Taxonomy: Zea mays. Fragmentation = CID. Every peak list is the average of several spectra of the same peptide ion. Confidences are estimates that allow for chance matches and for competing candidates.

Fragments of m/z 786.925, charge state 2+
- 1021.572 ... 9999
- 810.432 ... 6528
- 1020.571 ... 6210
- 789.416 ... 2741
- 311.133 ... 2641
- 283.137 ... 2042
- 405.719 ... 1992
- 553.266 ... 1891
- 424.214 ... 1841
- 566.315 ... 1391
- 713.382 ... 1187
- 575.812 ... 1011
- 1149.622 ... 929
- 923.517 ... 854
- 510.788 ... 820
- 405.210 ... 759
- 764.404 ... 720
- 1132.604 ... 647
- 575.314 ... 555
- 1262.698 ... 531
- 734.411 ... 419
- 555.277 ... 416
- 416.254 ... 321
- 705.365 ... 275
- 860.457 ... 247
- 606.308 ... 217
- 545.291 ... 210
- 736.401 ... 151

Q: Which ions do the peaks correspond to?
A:
810.432	y8
1020.571	y10
311.133	b2
283.137	a2
405.719	y8^2+
553.266	b4
424.214	b3
566.315	y11-H2O^2+
713.382	y7
1149.622	y11
923.517	y9
510.788	y10^2+
1132.604	y11-NH3
575.314	y11^2+
1262.698	y12
416.254	y4
860.457	b7
545.291	y5

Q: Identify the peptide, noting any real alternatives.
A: FYLQ(deam)PLPPAEAVAR
Match confidence: 99%
Other possibilities: n/a